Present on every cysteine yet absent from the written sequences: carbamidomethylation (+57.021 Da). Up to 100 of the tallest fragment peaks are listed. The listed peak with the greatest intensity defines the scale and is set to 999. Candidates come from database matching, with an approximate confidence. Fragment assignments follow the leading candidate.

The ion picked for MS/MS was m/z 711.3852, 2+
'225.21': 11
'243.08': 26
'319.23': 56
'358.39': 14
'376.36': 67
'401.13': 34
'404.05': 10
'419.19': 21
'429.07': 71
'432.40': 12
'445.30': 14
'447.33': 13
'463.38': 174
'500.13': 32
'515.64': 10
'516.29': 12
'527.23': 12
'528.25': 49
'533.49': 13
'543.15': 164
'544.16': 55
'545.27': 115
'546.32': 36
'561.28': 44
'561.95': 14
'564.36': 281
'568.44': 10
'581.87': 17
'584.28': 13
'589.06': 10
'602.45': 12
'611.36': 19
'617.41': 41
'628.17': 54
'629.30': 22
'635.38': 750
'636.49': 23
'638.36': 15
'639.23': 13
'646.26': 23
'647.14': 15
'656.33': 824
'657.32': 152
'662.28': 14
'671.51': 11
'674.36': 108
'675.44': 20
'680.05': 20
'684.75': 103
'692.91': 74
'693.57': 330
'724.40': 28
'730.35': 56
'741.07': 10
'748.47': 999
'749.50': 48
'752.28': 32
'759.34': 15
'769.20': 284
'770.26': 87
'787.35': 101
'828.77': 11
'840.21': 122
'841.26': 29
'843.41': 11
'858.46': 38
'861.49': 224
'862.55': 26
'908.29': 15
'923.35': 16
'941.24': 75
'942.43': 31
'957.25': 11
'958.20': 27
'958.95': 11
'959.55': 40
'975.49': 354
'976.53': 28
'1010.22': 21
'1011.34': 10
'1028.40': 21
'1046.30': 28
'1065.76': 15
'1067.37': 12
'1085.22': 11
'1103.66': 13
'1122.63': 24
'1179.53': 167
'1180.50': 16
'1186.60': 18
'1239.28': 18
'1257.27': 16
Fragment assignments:
| m/z | ion |
|---|---|
| 319.23 | y3 +TAK |
| 376.36 | y4 +G |
| 463.38 | y5 +S |
| 564.36 | y6 +T |
| 635.38 | y7 +A |
| 748.47 | y8 +I |
| 861.49 | y9 +I |
| 975.49 | y10 +N |
| 1122.63 | y11 +F |
| 1179.53 | y12 +G |
| 243.08 | b2 +EL |
| 561.28 | b5 +GFN |
| 674.36 | b6 +I |
| 787.35 | b7 +I |
| 858.46 | b8 +A |
| 959.55 | b9 +T |
| 617.41 | y7-H2O |
| 730.35 | y8-H2O |
| 543.15 | b5-H2O |
| 656.33 | b6-H2O |
| 419.19 | a4 |
| 544.16 | b5-H2O isotope |
| 636.49 | y7 isotope |
| 675.44 | b6 isotope |
| 749.50 | y8 isotope |
| 862.55 | y9 isotope |
| 976.53 | y10 isotope |
| 1180.50 | y12 isotope |
Assignment: ELGFNIIATSGTAK - 99%
Monoisotopic mass: 1420.7562 Da; Precursor error: -0.2 ppm; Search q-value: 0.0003; Order taken from the database: E1-L2, T12-K14

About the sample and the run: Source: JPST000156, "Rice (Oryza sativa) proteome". Species of origin: Oryza sativa. Sample details: material: undifferentiated cultured cells; extract: tryptic digest. The proteins were cleaved with trypsin. MS/MS acquired on LTQ Orbitrap. Fragments were measured at unit resolution, so match them within 0.5 m/z.